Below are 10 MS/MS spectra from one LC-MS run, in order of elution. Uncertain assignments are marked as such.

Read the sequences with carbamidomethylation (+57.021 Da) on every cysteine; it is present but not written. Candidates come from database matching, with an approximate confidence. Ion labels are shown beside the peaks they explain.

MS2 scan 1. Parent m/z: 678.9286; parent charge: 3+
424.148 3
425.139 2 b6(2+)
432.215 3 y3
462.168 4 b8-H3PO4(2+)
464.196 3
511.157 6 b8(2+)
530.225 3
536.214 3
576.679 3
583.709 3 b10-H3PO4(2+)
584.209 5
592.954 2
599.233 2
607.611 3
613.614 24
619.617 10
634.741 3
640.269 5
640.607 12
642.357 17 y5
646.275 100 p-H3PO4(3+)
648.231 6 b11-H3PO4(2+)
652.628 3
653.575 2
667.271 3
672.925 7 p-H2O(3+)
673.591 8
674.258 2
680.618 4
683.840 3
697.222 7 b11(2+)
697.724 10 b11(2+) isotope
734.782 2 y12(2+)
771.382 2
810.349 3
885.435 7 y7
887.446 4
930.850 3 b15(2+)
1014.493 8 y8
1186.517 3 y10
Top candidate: S(ph)RSRDS(ph)GDENEPIQER (prob. 0.45); else SRS(ph)RDS(ph)GDENEPIQER (prob. 0.35); else S(ph)RS(ph)RDSGDENEPIQER (prob. 0.20)
The fragments leave the site open.

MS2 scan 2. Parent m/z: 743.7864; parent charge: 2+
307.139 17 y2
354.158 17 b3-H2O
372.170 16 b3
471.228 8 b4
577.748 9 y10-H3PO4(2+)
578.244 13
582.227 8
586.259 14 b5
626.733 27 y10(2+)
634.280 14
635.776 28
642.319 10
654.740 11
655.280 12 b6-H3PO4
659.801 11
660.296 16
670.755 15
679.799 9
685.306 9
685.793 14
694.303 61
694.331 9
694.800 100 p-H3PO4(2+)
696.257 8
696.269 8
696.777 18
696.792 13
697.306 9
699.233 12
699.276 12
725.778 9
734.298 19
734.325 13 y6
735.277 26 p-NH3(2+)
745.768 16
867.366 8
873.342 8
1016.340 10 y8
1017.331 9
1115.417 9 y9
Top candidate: FSHVDS(ph)PNSECK (prob. 0.95)
Formula: C58H88N17O25PS
Backbone bonds with an ion: 6 of 11

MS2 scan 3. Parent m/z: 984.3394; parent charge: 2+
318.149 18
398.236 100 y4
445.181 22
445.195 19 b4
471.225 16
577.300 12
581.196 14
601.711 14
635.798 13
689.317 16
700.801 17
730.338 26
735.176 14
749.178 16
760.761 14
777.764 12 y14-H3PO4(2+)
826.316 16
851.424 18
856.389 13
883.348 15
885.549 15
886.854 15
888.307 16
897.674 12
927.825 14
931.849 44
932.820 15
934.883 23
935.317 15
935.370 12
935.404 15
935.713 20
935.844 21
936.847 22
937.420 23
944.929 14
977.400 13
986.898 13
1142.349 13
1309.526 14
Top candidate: SDIES(ph)SSDEEDS(ph)EPPGK (prob. 0.15); else SDIESS(ph)SDEEDS(ph)EPPGK (prob. 0.15); else SDIESSS(ph)DEEDS(ph)EPPGK (prob. 0.15)
The fragments leave the site open.

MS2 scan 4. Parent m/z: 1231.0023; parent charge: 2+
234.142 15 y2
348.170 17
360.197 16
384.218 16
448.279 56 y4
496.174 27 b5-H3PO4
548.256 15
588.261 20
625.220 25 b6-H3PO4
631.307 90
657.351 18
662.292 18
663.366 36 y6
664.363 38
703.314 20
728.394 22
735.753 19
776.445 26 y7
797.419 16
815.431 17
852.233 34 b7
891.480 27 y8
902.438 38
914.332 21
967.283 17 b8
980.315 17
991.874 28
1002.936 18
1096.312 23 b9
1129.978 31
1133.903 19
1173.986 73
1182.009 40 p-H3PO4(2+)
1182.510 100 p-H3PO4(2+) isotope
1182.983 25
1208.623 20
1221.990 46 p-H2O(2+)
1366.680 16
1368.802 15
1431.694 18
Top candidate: DS(ph)HSSEEDEASSQTDLSQTISK (prob. 0.30); else DSHS(ph)SEEDEASSQTDLSQTISK (prob. 0.30); else DSHSS(ph)EEDEASSQTDLSQTISK (prob. 0.30)
The fragments leave the site open.

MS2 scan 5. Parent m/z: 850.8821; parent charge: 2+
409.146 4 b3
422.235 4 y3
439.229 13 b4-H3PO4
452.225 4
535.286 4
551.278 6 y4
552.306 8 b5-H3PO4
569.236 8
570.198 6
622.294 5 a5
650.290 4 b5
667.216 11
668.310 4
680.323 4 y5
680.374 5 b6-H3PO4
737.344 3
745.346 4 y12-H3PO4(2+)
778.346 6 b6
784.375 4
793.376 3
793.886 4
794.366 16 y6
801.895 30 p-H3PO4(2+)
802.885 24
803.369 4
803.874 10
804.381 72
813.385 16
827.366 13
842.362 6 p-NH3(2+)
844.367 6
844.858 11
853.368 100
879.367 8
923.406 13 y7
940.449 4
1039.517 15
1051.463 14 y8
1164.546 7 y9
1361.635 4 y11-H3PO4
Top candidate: LQS(ph)QLQENEEFQK (prob. 0.99)
Formula: C69H110N19O29P
Backbone bonds with an ion: 8 of 12

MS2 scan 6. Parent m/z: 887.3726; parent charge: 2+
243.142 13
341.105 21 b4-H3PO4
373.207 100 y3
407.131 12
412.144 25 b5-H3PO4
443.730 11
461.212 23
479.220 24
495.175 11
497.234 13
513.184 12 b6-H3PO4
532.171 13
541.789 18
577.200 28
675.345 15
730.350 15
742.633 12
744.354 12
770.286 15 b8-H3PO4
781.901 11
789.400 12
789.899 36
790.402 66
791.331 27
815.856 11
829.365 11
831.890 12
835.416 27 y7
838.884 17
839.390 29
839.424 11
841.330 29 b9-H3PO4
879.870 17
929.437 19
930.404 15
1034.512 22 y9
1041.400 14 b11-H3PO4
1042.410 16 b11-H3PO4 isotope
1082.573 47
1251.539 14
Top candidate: (ac)-S(ph)GDGATEQAAEYVPEK (prob. 0.98)
Formula: C71H109N18O33P
Backbone bonds with an ion: 3 of 15

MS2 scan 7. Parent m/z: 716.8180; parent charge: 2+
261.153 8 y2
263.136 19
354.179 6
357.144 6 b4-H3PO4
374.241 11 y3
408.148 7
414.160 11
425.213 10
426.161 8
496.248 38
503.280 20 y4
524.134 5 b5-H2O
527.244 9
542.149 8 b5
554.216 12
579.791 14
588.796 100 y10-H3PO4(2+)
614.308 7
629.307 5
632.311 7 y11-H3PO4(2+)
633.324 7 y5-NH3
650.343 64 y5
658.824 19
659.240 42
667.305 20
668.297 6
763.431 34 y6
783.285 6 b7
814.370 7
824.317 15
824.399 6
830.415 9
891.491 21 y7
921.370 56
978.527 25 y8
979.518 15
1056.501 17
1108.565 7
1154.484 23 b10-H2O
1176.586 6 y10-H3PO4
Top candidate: ASS(ph)ESQIFELNK (prob. 0.95)
Formula: C58H94N15O25P
Backbone bonds with an ion: 7 of 11

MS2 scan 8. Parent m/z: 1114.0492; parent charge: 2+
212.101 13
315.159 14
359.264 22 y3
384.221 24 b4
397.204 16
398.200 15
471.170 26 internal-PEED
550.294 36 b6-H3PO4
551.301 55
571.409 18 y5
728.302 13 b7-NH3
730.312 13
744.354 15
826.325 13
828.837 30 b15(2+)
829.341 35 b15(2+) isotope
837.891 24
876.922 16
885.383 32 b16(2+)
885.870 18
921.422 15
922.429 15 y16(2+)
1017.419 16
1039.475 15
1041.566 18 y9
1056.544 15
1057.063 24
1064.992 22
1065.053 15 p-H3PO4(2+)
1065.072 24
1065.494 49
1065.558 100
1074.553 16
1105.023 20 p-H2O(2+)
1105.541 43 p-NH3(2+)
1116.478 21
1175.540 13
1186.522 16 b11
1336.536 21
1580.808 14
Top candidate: KPSAPS(ph)PPDQTPEEDLVIVK (prob. 0.80); else KPSAPSPPDQT(ph)PEEDLVIVK (prob. 0.10)
The fragments leave the site open.

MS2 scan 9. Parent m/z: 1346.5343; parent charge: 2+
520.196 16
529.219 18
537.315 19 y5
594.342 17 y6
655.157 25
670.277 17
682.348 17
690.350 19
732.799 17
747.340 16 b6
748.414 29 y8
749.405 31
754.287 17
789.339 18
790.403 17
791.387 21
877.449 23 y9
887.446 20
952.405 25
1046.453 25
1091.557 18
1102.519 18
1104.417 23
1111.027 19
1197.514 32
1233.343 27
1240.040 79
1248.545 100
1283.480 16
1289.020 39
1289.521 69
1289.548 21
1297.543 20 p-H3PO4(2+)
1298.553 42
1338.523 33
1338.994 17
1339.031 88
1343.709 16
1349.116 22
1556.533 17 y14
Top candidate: QRPSYDIFEDS(ph)DDS(ph)EPGGPPAPR (prob. 0.85)
Formula: C108H160N30O47P2
Backbone bonds with an ion: 6 of 22

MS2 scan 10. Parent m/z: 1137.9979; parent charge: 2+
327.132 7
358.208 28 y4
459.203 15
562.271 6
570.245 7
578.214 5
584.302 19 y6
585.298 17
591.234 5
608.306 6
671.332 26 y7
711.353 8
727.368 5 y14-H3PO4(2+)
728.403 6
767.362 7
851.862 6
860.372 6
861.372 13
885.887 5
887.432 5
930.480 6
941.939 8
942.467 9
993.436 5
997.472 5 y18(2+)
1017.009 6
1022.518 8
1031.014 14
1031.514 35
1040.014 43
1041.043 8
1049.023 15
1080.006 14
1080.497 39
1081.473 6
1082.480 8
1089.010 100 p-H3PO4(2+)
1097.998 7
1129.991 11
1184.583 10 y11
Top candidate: NS(ph)LESISS(ph)IDRELSPEGPGK (prob. 0.40); else NS(ph)LESIS(ph)SIDRELSPEGPGK (prob. 0.30); else NS(ph)LES(ph)ISSIDRELSPEGPGK (prob. 0.05); else NSLES(ph)ISS(ph)IDRELSPEGPGK (prob. 0.05)
The fragments leave the site open.

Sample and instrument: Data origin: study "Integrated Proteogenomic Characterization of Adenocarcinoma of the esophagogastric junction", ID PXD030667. The biological material was derived from Homo sapiens. Proteogenomic study of adenocarcinoma of the esophagogastric junction (AEG), profiling the proteome and phosphoproteome of tumor tissues and paired normal adjacent tissues from 103 untreated patients. Tumor versus normal differences and proteomic subtypes of tumors were examined. The digesting enzyme was trypsin. Data acquired on autoflex.